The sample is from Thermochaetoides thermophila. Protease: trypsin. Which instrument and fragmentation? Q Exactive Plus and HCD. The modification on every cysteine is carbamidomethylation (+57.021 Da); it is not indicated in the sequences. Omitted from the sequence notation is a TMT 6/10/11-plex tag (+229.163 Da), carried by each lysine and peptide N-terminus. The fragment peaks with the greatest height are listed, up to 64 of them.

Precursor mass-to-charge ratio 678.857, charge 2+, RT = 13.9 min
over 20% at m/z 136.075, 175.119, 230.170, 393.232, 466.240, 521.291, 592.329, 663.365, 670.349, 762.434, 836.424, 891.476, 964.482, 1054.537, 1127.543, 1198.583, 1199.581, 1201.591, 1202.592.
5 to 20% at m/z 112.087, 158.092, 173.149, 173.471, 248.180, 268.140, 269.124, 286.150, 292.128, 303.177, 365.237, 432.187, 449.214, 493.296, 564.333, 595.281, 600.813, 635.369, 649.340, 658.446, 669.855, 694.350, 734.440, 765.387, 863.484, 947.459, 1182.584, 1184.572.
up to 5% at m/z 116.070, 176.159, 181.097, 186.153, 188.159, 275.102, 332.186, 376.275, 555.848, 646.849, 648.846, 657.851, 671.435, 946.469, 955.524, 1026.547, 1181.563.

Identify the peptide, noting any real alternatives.
YQAAVEYQR (0.99)

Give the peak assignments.
b6: 891.48
whole tag: 230.17
b4: 663.37
y1: 175.12
b5: 762.43
y8: 964.48
b1: 393.23
y3: 466.24
b2: 521.29
b3: 592.33
imm. Y: 136.08
y7: 836.42
precursor-NH3++: 670.35
b7: 1054.54
a1: 365.24
y2-NH3: 286.15
y6: 765.39
precursor-H2O++: 669.86
y3-NH3: 449.21
y8-NH3: 947.46
y5: 694.35
int(YQ): 292.13
y4: 595.28
a5: 734.44
y2: 303.18
a6: 863.48
a2: 493.30
a3: 564.33
y1-NH3: 158.09
a4: 635.37
imm. R-NH3: 112.09
y8-H2O: 946.47
a7: 1026.55

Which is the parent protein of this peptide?
Guanine nucleotide-exchange factor SEC12 (CTHT_0024240, G0S5B7, Chaetomium thermophilum), residues 534 to 542.

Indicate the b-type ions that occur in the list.
b1, b2, b3, b4, b5, b6 and b7.

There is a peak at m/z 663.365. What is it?
The annotation at m/z 663.365 is b4, which stands for the first 4 residues (YQAA), charge 1+.